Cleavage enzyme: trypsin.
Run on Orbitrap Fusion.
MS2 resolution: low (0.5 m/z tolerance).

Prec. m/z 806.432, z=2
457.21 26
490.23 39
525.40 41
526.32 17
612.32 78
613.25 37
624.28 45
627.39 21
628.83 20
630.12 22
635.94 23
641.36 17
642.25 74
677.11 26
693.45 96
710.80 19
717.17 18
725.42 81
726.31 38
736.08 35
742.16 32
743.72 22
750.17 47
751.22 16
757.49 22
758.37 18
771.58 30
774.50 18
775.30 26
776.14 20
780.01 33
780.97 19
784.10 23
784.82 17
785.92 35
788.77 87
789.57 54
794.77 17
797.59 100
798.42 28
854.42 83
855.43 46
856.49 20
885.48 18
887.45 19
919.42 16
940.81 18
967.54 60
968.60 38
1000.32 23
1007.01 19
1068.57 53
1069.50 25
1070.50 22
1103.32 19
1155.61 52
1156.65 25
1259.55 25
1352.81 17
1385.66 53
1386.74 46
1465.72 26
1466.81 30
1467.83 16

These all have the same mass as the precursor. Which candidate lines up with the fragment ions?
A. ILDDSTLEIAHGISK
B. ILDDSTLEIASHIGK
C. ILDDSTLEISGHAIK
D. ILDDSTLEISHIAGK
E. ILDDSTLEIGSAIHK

Option C: ILDDSTLEISGHAIK.

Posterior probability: 99%
Annotated peaks: b4 at 457.21; y5 at 525.40; y6 at 612.32; y6 isotope at 613.25; y12++ at 635.94; b12++ at 641.36; y13++ at 693.45; y7 at 725.42; y7 isotope at 726.31; y14++ at 750.17; b7 at 758.37; parent-H2O++ at 797.59; y8 at 854.42; y8 isotope at 855.43; b8 at 887.45; y9 at 967.54; y9 isotope at 968.60; y10 at 1068.57; y11 at 1155.61; y11 isotope at 1156.65; y13 at 1385.66; y13 isotope at 1386.74; b14 at 1465.72